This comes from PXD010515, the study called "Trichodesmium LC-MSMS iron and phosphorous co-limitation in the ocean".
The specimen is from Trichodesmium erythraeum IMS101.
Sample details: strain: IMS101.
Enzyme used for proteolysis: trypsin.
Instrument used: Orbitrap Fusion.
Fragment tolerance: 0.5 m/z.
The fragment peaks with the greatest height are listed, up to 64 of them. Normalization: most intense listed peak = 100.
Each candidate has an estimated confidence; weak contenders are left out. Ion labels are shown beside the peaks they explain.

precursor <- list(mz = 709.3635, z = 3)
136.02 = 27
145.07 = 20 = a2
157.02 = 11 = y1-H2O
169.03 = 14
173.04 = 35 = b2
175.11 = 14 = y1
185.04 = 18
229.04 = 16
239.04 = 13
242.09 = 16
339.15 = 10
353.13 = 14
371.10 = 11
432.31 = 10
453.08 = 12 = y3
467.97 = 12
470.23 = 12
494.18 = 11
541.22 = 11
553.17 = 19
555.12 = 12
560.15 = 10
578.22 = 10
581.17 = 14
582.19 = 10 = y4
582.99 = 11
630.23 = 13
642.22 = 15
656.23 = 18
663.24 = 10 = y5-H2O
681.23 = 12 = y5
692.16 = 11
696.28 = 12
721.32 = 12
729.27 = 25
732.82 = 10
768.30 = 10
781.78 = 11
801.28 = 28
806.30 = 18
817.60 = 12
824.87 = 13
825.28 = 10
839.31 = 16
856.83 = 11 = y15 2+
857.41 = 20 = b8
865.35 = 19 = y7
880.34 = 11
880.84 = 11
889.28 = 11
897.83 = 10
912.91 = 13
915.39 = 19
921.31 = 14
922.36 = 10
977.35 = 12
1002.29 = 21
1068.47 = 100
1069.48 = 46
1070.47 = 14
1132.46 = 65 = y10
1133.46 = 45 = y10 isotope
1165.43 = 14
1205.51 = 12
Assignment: TAIQLNDTHPAVAIVEM(ox)MR (low); else TAIQLNDTHPAVAIVEMM(ox)R (low)
These differ only in where the modification sits.
From protein: Alpha-1,4 glucan phosphorylase (Tery_3694, Q10YB9) | Observed mass: 2125.069 Da